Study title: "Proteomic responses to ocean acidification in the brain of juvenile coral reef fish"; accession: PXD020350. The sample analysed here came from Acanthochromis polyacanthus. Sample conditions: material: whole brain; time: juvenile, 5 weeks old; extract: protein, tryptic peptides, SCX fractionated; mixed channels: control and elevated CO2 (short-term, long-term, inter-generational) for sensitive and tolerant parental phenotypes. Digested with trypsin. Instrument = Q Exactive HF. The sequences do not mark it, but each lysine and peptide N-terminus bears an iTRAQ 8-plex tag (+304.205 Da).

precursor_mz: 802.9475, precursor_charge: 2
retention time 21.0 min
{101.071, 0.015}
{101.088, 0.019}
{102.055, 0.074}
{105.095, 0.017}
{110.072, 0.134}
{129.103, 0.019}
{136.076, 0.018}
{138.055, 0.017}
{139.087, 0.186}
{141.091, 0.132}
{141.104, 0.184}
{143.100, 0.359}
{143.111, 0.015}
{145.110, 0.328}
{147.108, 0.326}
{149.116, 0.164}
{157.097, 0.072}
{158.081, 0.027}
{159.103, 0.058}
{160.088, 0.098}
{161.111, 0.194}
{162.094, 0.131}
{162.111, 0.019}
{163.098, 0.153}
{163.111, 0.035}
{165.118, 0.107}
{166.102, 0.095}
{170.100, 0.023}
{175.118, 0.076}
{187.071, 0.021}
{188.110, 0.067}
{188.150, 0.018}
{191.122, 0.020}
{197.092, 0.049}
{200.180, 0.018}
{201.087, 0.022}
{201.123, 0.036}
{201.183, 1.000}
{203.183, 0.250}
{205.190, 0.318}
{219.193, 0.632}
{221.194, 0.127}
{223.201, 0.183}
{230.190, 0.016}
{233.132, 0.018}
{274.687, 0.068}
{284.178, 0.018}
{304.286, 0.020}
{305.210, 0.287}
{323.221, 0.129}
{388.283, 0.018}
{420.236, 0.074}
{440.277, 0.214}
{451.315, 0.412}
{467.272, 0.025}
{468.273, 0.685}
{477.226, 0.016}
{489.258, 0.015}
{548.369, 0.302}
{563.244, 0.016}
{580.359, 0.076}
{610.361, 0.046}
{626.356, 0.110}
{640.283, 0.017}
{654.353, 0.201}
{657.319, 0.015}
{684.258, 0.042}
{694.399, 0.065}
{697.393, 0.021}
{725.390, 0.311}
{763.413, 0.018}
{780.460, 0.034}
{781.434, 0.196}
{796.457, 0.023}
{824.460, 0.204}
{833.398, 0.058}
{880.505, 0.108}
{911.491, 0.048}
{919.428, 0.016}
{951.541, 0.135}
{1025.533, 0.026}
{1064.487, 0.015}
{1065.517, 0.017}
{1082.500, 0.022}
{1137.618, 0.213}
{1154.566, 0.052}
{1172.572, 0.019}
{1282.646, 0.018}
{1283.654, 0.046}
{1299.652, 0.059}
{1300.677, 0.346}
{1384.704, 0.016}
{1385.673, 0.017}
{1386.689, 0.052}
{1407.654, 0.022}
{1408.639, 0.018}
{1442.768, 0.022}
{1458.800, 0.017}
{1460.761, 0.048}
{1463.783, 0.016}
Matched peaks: 451.315: y1; 580.359: y2; 694.399: y3; 781.434: y4; 880.505: y5; 951.541: y6; 1137.618: y7; 468.273: b1; 654.353: b2; 725.390: b3; 824.460: b4; 911.491: b5; 1025.533: b6; 1154.566: b7; 467.272: y6-18(2+); 440.277: a1; 626.356: a2; 697.393: a3; 102.055: imm. E; 136.076: imm. Y; 305.210: intact tag
Best candidate: YWAVSNEK
Confidence: 99%
Other possibilities: none in contention
Mods: only the fixed ones
Chemical formula: C60[13C]14H113N17[15N]2O20
Precursor mass error: -0.9 ppm
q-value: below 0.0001
Precursor neutral mass: 1603.880 Da
Order taken from the database: none